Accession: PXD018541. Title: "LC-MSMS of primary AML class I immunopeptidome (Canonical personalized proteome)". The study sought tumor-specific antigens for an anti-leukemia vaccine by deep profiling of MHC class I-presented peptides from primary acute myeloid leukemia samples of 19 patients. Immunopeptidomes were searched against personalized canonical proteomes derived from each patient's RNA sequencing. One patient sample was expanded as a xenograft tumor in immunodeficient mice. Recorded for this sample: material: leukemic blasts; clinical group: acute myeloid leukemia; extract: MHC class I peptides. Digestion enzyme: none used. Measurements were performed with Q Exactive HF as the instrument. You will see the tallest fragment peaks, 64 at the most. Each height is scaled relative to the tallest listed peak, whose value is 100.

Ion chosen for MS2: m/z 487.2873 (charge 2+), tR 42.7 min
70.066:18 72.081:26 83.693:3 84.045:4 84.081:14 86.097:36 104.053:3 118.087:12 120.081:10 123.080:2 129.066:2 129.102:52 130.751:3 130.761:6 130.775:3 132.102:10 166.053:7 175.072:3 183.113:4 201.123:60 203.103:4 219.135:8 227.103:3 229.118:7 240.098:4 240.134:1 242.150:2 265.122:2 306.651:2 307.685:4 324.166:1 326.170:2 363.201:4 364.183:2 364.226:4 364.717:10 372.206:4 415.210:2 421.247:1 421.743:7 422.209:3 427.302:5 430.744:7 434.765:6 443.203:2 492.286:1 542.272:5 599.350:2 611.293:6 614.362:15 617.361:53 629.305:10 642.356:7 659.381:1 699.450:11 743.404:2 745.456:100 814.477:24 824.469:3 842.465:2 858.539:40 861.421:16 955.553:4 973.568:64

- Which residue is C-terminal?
  Leucine or isoleucine [L/I].

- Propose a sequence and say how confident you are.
  DLKERTVL
Chance of being right: 0.99

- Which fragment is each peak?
  72.08 (immonium V), 84.05 (immonium E-H2O), 84.08 (immonium K-NH3), 86.10 (immonium L/I), 132.10 (y1), 201.12 (a2), 229.12 (b2), 363.20 (b6-H2O(2+)), 364.23 (y6-H2O(2+)), 364.72 (y6-NH3(2+)), 372.21 (b6(2+)), 421.74 (b7(2+)), 599.35 (y5-H2O), 614.36 (a5), 617.36 (y5), 642.36 (b5), 743.40 (b6), 745.46 (y6), 814.48 (a7), 824.47 (b7-H2O), 842.47 (b7), 858.54 (y7), 973.57 (p)